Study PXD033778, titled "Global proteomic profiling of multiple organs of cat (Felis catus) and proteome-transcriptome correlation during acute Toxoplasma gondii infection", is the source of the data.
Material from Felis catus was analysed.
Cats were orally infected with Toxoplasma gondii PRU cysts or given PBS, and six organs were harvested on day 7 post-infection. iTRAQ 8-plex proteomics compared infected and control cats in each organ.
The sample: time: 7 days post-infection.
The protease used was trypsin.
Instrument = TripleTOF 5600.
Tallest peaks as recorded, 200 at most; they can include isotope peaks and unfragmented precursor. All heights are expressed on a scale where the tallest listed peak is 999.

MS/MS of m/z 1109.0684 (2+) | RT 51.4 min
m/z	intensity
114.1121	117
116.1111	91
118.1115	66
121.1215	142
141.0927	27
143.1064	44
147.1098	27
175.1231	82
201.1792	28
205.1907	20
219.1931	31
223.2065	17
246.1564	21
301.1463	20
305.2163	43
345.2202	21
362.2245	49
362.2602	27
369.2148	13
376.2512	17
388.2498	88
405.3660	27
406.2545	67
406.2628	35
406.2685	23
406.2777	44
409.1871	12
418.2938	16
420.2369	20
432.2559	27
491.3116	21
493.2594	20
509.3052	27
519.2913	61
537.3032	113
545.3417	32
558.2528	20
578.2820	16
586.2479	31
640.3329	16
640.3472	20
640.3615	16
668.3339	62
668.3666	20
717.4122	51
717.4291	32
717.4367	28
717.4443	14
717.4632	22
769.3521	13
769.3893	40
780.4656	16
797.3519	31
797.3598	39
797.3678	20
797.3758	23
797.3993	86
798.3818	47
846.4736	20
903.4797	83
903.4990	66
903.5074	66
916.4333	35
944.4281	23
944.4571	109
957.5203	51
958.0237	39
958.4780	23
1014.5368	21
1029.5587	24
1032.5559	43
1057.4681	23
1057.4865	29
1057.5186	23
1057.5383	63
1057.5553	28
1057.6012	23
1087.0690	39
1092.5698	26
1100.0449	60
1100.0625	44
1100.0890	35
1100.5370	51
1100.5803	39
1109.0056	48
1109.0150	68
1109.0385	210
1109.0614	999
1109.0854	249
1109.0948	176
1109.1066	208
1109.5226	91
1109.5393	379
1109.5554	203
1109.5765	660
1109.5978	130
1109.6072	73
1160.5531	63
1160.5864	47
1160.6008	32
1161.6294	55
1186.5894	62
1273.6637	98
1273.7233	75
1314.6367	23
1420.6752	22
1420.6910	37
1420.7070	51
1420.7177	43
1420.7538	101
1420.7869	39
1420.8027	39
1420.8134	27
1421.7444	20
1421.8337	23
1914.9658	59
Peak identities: 246.16 y2+, 345.22 y3+, 432.26 y4+, 545.34 y5+, 717.43 y7+, 846.47 y8+, 903.50 y9+, 1160.59 y11+, 1273.66 y12+, 1420.75 y13+, 406.26 b1+, 537.30 b2+, 668.33 b3+, 797.38 b4+, 944.46 b5+, 1057.54 b6+, 1186.59 b7+, 1314.64 b8+, 1014.54 y10-NH3+, 519.29 b2-H2O+, 509.31 a2+, 640.35 a3+, 769.39 a4+, 1100.06 precursor-H2O++, 1109.06 precursor++, 114.11 reporter ion, 116.11 reporter ion, 118.11 reporter ion, 121.12 reporter ion
ID: [iTRAQ8plex]-TMMEFLEQGEATLSVAR
Assignment confidence: high
Formula: C88[13C]7H157N24[15N]O31S2
Calculated mass: 2216.1124 Da
Mass error: +4.4 ppm
Measured neutral mass: 2216.122 Da
Order not fixed by the main ion series: A11-T12, A16-R17